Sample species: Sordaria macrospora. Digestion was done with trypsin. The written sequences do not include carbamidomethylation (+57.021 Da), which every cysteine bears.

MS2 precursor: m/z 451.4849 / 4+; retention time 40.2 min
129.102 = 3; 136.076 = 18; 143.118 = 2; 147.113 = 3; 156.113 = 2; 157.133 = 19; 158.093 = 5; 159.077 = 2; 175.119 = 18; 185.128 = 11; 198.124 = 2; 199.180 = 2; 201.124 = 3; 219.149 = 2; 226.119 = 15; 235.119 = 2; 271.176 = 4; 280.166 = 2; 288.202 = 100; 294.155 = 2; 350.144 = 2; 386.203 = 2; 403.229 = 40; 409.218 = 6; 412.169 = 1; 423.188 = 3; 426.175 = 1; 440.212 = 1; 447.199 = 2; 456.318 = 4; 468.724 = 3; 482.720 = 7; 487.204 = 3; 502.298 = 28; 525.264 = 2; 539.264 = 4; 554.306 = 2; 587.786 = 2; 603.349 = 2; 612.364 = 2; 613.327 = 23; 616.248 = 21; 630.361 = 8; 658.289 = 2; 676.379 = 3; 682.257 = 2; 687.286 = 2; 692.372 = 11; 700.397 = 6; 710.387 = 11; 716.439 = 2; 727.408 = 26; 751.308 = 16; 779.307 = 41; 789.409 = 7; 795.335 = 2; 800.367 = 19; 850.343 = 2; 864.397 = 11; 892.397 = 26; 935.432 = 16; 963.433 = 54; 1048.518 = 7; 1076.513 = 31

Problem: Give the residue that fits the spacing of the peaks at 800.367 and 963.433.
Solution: The distance between the peaks is 163.066, which fits the residue mass of tyrosine (Y), 163.063.

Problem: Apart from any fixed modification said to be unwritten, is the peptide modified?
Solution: No modifications to list.

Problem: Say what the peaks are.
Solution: 136.076 is immonium Y | 157.133 is a2 | 158.093 is y1-NH3 | 175.119 is y1 | 185.128 is b2 | 198.124 is int(PQ-CO) | 226.119 is int(PQ) | 235.119 is int(PH) | 271.176 is y2-NH3 | 288.202 is y2 | 350.144 is int(PHD) | 386.203 is y3-NH3 | 403.229 is y3 | 440.212 is int(PQVD) | 487.204 is int(PHDH) | 502.298 is y4 | 613.327 is y5-NH3 | 616.248 is int(PHDHE) | 630.361 is y5 | 710.387 is y6-NH3 | 727.408 is y6 | 779.307 is int(PHDHEY) | 800.367 is b7 | 935.432 is a8 | 963.433 is b8 | 1048.518 is a9 | 1076.513 is b9

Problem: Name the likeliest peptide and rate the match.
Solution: LAPHDHEYLPQVDLR
Confidence: 99%